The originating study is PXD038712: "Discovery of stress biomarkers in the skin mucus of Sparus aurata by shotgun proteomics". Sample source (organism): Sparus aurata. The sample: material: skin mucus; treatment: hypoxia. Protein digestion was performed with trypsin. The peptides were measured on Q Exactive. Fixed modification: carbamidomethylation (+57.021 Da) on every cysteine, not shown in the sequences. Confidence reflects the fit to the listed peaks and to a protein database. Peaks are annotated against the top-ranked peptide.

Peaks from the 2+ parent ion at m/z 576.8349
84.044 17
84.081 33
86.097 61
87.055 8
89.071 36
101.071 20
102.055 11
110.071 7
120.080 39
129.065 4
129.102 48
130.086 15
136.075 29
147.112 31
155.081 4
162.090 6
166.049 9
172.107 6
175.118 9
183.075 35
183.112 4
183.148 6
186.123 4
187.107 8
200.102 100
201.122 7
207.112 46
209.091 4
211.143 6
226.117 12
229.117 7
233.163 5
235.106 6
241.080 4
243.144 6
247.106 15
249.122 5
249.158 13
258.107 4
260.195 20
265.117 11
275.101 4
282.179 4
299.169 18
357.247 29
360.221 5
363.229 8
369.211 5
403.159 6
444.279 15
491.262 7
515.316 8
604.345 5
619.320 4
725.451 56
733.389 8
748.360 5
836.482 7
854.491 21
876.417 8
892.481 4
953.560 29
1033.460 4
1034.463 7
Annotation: 84.044 [immonium E-H2O], 84.081 [immonium K-NH3], 86.097 [immonium L/I], 101.071 [immonium Q], 102.055 [immonium E], 129.102 [y1-H2O], 130.086 [y1-NH3], 147.112 [y1], 172.107 [a2], 183.075 [b2-NH3], 183.148 [PL-CO internal], 200.102 [b2], 201.122 [VE-CO internal], 211.143 [PL internal], 229.117 [VE internal], 249.158 [y5-H2O(2+)], 260.195 [y2], 282.179 [PLA internal], 299.169 [b3], 357.247 [y3], 363.229 [y7(2+)], 369.211 [PLAS internal], 444.279 [y4], 515.316 [y5], 725.451 [y7], 836.482 [y8-H2O], 854.491 [y8], 953.560 [y9]
Best match: AQVEPLASPLK, 99%
Chemical formula: C52H89N13O16
Calculated mass: 1151.6550 Da
Precursor error: +0.2 ppm
Backbone bonds with an ion: 8 of 10
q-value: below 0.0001
Protein: Plectin b (LOC115567390, A0A671WSJ2)
Observed mass: 1151.655 Da
Order taken from the database: A1-Q2, P5-L6